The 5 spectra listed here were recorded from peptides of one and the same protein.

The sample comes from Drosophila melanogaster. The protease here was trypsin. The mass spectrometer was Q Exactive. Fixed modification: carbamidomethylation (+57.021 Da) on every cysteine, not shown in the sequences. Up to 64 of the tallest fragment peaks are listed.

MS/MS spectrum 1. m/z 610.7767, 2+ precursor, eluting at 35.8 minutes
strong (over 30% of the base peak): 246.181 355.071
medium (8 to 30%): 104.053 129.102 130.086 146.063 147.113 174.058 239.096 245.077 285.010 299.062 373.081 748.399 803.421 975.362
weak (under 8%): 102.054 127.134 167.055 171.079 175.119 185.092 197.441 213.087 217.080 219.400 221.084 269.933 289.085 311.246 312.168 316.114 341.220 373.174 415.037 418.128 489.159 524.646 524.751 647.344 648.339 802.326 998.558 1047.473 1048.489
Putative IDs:
1. (ac)-MDEANKEDVK 99%
Fragment matches: 246.181: y2 | 129.102: y1-H2O | 147.113: y1 | 146.063: a1 | 975.362: b8 | 130.086: y1-NH3 | 174.058: b1 | 104.053: immonium M | 803.421: y7 | 289.085: b2 | 418.128: b3 | 489.159: b4 | 102.054: immonium E | 316.114: int. DEA | 373.174: int. KED

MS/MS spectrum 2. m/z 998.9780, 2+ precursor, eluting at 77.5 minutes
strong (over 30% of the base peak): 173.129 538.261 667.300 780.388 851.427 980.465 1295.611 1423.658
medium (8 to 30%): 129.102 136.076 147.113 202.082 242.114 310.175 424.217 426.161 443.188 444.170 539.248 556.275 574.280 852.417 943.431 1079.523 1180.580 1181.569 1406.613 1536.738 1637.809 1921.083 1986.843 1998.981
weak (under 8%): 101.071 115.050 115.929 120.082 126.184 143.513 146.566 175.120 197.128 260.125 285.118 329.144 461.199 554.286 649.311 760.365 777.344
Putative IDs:
1. NSTGTLQDTVEALENNYK 99%
Fragment matches: 980.465: y8 | 1295.611: y11 | 851.427: y7 | 538.261: y4 | 1423.658: y12 | 667.300: y5 | 780.388: y6 | 1079.523: y9 | 202.082: b2 | 443.188: b5-H2O | 310.175: y2 | 129.102: y1-H2O | 1180.580: y10 | 424.217: y3 | 556.275: b6-H2O | 1536.738: y13 | 1637.809: y14 | 136.076: immonium Y | 574.280: b6 | 444.170: b5-NH3 | 242.114: int. TGT-H2O | 147.113: y1 | 760.365: y13-NH3 2+ | 461.199: b5 | 285.118: b3-H2O | 260.125: int. TGT | 101.071: immonium Q

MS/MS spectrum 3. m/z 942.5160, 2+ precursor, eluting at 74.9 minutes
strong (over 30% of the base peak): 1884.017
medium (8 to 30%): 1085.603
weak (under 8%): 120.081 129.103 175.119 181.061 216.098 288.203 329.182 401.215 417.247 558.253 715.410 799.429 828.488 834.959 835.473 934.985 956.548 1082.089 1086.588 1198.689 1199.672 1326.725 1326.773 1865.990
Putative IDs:
1. SQLNDKIEQIANLELR 99%
Fragment matches: 1884.017: precursor | 1085.603: y9 | 1198.689: y10 | 715.410: y6 | 216.098: b2 | 288.203: y2 | 1326.773: y11 | 828.488: y7 | 956.548: y8 | 175.119: y1 | 329.182: b3 | 834.959: y14 2+ | 799.429: b7 | 558.253: b5 | 417.247: y3

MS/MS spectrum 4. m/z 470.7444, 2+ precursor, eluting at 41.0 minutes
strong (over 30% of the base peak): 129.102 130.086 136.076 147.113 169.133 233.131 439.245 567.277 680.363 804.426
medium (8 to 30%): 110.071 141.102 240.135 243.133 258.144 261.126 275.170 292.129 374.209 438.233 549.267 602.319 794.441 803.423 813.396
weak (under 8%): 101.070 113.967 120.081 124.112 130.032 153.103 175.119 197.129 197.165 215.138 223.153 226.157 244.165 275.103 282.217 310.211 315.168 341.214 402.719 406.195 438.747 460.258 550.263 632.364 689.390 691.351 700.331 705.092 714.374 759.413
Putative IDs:
1. M(ox)LIEYQK 99%
Fragment matches: 233.131: a2 | 129.102: y1-H2O | 680.363: y5 | 136.076: immonium Y | 147.113: y1 | 567.277: y4 | 130.086: y1-NH3 | 261.126: b2 | 258.144: y2-NH3 | 243.133: int. IE | 438.233: y3 | 374.209: b3 | 292.129: int. YQ | 275.170: y2 | 549.267: y4-H2O | 602.319: b5-CH4SO | 438.747: precursor-CH4SO 2+ | 101.070: immonium Q | 197.129: b2-CH4SO | 310.211: b3-CH4SO | 406.195: int. IEY | 215.138: int. IE-CO

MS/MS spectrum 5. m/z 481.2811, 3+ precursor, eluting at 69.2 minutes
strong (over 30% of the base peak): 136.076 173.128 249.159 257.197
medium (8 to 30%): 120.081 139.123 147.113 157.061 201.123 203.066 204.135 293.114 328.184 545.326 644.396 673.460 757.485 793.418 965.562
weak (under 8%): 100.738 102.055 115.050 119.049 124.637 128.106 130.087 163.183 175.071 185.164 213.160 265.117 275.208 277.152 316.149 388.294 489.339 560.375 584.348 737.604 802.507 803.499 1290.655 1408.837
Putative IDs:
1. YISIYELATLKK 99%
Fragment matches: 136.076: immonium Y | 173.128: int. IS-CO | 249.159: a2 | 257.197: y2-H2O | 965.562: y8 | 201.123: int. IS | 293.114: int. YE | 147.113: y1 | 673.460: y6 | 560.375: y5 | 275.208: y2 | 802.507: y7 | 130.087: y1-NH3 | 489.339: y4 | 102.055: immonium E | 265.117: int. YE-CO | 388.294: y3 | 277.152: b2

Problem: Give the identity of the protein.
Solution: AT22944p (tous, Q8IHA3).

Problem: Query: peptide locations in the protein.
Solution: MDEANKEDVK (1-10), YISIYELATLKK (98-109), SQLNDKIEQIANLELR (694-709), MLIEYQK (790-796), NSTGTLQDTVEALENNYK (817-834).

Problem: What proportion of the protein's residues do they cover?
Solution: Out of 1171 residues, 63; that is 5%.